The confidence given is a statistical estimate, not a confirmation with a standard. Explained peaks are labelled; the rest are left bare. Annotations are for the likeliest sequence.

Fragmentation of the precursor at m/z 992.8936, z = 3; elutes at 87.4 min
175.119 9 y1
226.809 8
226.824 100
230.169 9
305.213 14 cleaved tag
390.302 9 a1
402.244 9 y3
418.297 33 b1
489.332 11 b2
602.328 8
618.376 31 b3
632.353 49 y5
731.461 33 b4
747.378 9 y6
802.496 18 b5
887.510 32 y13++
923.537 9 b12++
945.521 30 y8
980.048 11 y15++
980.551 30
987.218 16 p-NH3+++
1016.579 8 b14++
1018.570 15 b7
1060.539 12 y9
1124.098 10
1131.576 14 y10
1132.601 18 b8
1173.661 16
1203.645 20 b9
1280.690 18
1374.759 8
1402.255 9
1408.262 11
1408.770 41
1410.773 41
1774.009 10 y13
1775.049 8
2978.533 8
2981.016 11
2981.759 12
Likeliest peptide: (tmtpro)-IAEIATDNAPIK(tmtpro)ADVVDMVINR
Probability correct: 99%
Modified residues: a TMTpro tag on the N-terminus and a TMTpro tag on K12
Formula: C118[13C]14H224N30[15N]4O40S
Theoretical neutral mass: 2975.6611 Da
Precursor mass error: -0.7 ppm
Backbone bonds with an ion: 15 of 21
Protein: 2-methylcitrate dehydratase (Bd2500, Q6MKA6)
Precursor neutral mass: 2975.659 Da
Order not fixed by the main ion series: T6-D7, P10-K12, M18-V19, I20-N21

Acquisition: In terms of species, the sample is from Bdellovibrio bacteriovorus HD100. The sample: strain: HD100 and K-12 MG1655; material: cell pellet; genotype: wild type; medium: Ca/HEPES buffer. Digestion of the proteins employed trypsin. Recorded on Orbitrap Fusion Lumos.